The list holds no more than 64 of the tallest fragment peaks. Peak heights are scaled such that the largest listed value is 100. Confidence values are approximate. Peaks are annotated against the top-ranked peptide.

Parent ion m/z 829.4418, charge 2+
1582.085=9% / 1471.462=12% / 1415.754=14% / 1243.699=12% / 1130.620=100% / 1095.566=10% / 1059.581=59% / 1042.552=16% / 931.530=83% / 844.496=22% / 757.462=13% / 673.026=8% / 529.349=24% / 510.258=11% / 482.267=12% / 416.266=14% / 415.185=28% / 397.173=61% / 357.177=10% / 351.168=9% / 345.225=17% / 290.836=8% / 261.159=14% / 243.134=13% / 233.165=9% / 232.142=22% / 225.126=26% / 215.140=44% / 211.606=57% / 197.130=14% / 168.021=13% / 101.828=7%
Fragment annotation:
ion	m/z
y2 +GR	232.142
y3 +L	345.225
y4 +A	416.266
y5 +L	529.349
y7 +LD	757.462
y8 +S	844.496
y9 +S	931.530
y10 +Q	1059.581
y11 +A	1130.620
y12 +L	1243.699
y14 +GD	1415.754
b2 +EL	243.134
b4 +GD	415.185
y10-NH3	1042.552
b2-H2O	225.126
b4-H2O	397.173
b5-H2O	510.258
a2	215.140
GDLA internal	357.177
Leading candidate: ELGDLAQSSLDLALGR
Match probability: 99%
Modified residues: none
Calculated mass: 1656.8683 Da
Cleavages seen: 11 of 15
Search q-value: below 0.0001
Residues the ladder does not order: E1-L2, G3-D4, L10-D11, G15-R16

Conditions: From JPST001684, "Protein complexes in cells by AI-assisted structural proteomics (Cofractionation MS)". The sample analysed here came from Bacillus subtilis subsp. subtilis str. 168. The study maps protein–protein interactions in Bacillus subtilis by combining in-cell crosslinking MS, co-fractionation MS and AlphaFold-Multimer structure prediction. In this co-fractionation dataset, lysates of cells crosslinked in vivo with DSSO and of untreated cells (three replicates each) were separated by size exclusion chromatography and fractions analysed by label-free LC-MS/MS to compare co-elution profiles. Sample conditions: strain: 168. Digestion enzyme: trypsin. Spectra were acquired on Q Exactive.